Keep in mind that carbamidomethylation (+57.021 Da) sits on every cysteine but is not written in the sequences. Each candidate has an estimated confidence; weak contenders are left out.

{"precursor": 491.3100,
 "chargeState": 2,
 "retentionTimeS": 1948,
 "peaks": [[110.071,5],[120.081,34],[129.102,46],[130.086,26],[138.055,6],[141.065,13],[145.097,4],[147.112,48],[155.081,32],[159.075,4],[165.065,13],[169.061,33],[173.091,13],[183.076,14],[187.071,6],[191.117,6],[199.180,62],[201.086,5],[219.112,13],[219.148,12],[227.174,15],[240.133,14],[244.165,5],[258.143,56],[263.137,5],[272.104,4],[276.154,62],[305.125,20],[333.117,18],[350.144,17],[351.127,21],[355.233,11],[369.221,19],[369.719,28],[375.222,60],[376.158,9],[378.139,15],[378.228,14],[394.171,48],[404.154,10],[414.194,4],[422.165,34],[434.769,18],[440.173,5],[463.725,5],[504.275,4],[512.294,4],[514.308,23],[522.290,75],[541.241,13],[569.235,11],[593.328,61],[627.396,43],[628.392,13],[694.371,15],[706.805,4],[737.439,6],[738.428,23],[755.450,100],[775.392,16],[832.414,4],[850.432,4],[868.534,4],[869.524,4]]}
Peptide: LIQLNRPK (90%)
PTMs: none
Calculated monoisotopic mass: 980.6131 Da
Precursor mass error: -7.8 ppm
Share of listed intensity explained: 35%
Bonds covered: 6 of 7
Protein's organism: Homo sapiens
Order not shown by the fragments: N5-R6
Interpreted peaks: 147.112 [y1]; 244.165 [y2]; 514.308 [y4]; 627.396 [y5]; 755.450 [y6]; 378.228 [y6^2]; 868.534 [y7]; 434.769 [y7^2]; 227.174 [b2]; 355.233 [b3]; 129.102 [y1-18]; 130.086 [y1-17]; 738.428 [y6-17]; 369.719 [y6-17^2]; 199.180 [a2]; 512.294 [internal-QLNR]

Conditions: The sample material stems from Homo sapiens. The technique used to fragment the peptides was HCD.